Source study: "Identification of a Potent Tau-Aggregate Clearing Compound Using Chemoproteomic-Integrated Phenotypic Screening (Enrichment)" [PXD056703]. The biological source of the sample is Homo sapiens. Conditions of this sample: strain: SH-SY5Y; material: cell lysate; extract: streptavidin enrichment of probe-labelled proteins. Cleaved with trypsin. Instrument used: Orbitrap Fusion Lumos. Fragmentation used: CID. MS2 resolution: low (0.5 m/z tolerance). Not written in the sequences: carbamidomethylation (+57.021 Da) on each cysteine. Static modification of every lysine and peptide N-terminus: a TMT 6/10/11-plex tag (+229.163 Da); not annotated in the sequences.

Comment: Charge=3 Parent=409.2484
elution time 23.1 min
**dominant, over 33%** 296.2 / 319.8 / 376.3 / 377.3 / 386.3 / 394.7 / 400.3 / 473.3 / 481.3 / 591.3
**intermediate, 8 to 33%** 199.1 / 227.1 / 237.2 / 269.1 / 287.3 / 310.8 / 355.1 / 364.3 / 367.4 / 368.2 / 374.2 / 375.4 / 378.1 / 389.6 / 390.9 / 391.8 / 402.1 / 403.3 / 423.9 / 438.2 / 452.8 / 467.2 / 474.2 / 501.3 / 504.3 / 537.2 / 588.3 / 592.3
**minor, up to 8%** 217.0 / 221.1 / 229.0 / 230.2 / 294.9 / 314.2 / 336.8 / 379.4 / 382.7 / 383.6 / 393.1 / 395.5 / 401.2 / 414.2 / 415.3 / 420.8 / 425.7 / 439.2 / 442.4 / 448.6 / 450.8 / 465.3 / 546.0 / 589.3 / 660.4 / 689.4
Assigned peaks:
ion	m/z
y1	376.3
y2	473.3
y2^2	237.2
y3	588.3
y4	689.4
y5^2	394.7
b2	438.2
b3	537.2
b3^2	269.1
b4^2	319.8
b5^2	377.3
b6^2	425.7
b4-18^2	310.8
b5-18^2	368.2
b2+i	439.2
y2+i	474.2
y3+i	589.3
Best hit: AHVTDPK [98%]
PTMs: only the fixed ones | Formula: C49[13C]8H94N12[15N]2O15 | Monoisotopic mass: 1224.7232 Da | Explained intensity: 40% | Backbone bonds with an ion: 5 of 6 | Stretches of unproven order: A1-H2